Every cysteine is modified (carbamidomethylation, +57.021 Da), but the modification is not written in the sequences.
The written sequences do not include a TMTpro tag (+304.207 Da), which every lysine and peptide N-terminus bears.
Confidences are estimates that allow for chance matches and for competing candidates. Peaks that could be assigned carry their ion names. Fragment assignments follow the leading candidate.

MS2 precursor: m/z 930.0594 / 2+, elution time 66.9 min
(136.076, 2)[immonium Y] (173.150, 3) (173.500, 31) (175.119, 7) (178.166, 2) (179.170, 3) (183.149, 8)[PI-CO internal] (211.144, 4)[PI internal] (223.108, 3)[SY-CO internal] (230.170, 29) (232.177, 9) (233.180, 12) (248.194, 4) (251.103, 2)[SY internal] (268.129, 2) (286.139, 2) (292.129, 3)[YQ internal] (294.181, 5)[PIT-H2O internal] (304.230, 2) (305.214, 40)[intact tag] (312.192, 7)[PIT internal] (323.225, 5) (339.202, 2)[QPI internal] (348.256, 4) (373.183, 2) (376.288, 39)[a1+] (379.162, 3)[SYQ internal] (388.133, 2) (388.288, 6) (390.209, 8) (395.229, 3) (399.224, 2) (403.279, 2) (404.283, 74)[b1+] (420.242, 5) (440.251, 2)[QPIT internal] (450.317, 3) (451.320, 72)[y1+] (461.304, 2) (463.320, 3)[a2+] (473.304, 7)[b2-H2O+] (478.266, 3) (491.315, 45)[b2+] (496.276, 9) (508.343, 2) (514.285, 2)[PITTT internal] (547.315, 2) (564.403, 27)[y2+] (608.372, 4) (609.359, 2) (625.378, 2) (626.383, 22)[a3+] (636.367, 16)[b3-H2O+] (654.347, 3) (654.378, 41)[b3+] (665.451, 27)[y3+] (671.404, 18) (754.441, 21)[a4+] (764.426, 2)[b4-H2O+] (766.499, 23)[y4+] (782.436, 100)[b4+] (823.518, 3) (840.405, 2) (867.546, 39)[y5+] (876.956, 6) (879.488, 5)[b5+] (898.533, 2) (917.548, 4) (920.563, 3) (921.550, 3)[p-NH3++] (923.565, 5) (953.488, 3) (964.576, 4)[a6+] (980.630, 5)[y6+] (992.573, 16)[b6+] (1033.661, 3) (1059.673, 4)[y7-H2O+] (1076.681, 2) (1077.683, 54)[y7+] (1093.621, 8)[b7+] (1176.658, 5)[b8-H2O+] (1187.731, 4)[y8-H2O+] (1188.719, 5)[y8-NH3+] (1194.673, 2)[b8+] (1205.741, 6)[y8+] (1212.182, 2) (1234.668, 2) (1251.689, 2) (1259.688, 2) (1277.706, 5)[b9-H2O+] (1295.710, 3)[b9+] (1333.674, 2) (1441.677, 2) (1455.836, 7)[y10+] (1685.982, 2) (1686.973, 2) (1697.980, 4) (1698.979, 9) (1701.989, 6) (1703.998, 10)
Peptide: VSYQPITTTLK - almost certain
Mods: only the fixed ones; Formula: C73[13C]14H145N15[15N]4O24; Theoretical neutral mass: 1858.1061 Da; Intensity explained: 74%; Cleavages seen: 10 of 10; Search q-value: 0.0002; Observed mass: 1858.104 Da; Order not fixed by the main ion series: none

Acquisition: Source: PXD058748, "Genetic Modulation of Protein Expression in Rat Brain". The sample material stems from Rattus norvegicus. Whole brain lysed in urea, Lys-C and trypsin digestion, 11-plex or 16-plex TMT labelling, offline basic reversed-phase fractionation, acidic LC-MS/MS on Orbitrap Fusion. Recorded for this sample: material: whole brain. Digestion was done with trypsin. Spectra were recorded on Orbitrap Fusion using HCD fragmentation.